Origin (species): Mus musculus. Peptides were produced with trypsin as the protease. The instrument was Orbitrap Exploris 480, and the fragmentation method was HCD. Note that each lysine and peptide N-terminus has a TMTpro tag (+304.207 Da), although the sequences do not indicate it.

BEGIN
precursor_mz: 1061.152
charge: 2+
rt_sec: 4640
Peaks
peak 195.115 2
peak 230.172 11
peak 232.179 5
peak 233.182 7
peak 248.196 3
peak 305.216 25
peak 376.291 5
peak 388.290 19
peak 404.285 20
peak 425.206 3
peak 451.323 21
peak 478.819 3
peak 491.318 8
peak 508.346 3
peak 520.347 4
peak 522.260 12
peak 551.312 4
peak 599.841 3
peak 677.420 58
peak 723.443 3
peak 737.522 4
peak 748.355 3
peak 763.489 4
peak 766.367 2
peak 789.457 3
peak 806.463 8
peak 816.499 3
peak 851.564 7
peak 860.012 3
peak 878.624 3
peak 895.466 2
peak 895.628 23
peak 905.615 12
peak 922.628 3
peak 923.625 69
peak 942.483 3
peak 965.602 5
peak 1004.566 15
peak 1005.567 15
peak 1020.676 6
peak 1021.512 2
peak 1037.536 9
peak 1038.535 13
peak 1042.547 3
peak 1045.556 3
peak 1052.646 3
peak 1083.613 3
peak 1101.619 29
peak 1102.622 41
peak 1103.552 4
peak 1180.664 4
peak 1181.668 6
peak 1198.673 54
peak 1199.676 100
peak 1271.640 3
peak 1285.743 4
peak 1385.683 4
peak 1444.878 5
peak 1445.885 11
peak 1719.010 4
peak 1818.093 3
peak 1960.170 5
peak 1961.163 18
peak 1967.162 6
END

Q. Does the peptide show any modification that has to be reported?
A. No modification to report.

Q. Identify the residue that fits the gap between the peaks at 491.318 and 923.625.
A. The gap comes to 432.307. The residue that fits is lysine (K) with a TMTpro tag, residue mass 432.302.

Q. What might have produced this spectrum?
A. VSKPPPTEPEK
ID confidence: near certain

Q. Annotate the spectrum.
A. 451.323 (y1) | 677.420 (y3) | 806.463 (y4) | 1004.566 (y6) | 1101.619 (y7) | 551.312 (y7 2+) | 1198.673 (y8) | 599.841 (y8 2+) | 404.285 (b1) | 491.318 (b2) | 923.625 (b3) | 1020.676 (b4) | 1444.878 (b8) | 1083.613 (y7-H2O) | 1180.664 (y8-H2O) | 905.615 (b3-H2O) | 376.291 (a1) | 895.628 (a3) | 195.115 (internal PP) | 425.206 (internal PPTE) | 520.347 (internal SK) | 522.260 (internal PPPTE) | 305.216 (intact tag) | 1005.567 (y6 M+1) | 1181.668 (y8-H2O M+1)

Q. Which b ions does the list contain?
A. b1, b2, b3, b4 and b8.

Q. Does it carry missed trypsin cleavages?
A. None were missed.

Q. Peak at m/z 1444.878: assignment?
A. Identity of m/z 1444.878: b8 - the first 8 residues (VSKPPPTE), charge 1+.

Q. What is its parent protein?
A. Protein piccolo (Pclo, Q9QYX7), residues 970 to 980.